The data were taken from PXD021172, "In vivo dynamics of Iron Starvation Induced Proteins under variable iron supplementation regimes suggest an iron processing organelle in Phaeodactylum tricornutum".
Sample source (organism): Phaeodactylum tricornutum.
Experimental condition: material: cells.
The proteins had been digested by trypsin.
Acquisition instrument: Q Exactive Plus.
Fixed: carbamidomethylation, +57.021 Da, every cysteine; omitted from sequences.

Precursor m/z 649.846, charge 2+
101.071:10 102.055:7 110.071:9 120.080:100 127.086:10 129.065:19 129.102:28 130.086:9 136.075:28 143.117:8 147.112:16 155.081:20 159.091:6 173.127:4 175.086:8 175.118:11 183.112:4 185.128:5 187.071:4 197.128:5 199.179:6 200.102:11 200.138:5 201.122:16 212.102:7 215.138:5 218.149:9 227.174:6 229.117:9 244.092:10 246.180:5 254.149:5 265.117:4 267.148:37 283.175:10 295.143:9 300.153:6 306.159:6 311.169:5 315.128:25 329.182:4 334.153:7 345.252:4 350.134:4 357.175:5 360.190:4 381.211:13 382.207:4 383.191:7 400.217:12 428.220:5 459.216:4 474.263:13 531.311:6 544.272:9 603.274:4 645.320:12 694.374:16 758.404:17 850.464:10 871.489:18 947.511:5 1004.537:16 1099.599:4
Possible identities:
1. FFGPGVYADVVK (99%)
Modifications: none | Formula: C64H91N13O16 | Calculated mass: 1297.6707 Da | Intensity explained: 47% | Bonds covered: 8 of 11 | Source protein: Uncharacterized protein (PTTT1_LOCUS42675, A0A8J9X6Z0) | Residues: 184-195 | Organism: Phaeodactylum tricornutum | Observed mass: 1297.677 Da
Peak assignments:
101.071 10 unassigned
102.055 7 unassigned
110.071 9 unassigned
120.080 100 immonium F
127.086 10 unassigned
129.065 19 unassigned
129.102 28 y1-H2O
130.086 9 y1-NH3
136.075 28 immonium Y
143.117 8 unassigned
147.112 16 y1
155.081 20 unassigned
159.091 6 unassigned
173.127 4 unassigned
175.086 8 unassigned
175.118 11 unassigned
183.112 4 unassigned
185.128 5 unassigned
187.071 4 unassigned
197.128 5 unassigned
199.179 6 unassigned
200.102 11 unassigned
200.138 5 unassigned
201.122 16 unassigned
212.102 7 int(GPG)
215.138 5 unassigned
218.149 9 unassigned
227.174 6 unassigned
229.117 9 unassigned
244.092 10 unassigned
246.180 5 y2
254.149 5 int(PGV)
265.117 4 unassigned
267.148 37 a2
283.175 10 unassigned
295.143 9 b2
300.153 6 unassigned
306.159 6 unassigned
311.169 5 int(GPGV)
315.128 25 unassigned
329.182 4 unassigned
334.153 7 b3-H2O
345.252 4 y3
350.134 4 int(YAD)
357.175 5 unassigned
360.190 4 unassigned
381.211 13 unassigned
382.207 4 unassigned
383.191 7 unassigned
400.217 12 unassigned
428.220 5 unassigned
459.216 4 unassigned
474.263 13 y9 2+
531.311 6 y5
544.272 9 unassigned
603.274 4 int(PGVYAD)
645.320 12 unassigned
694.374 16 y6
758.404 17 unassigned
850.464 10 y8
871.489 18 unassigned
947.511 5 y9
1004.537 16 y10
1099.599 4 unassigned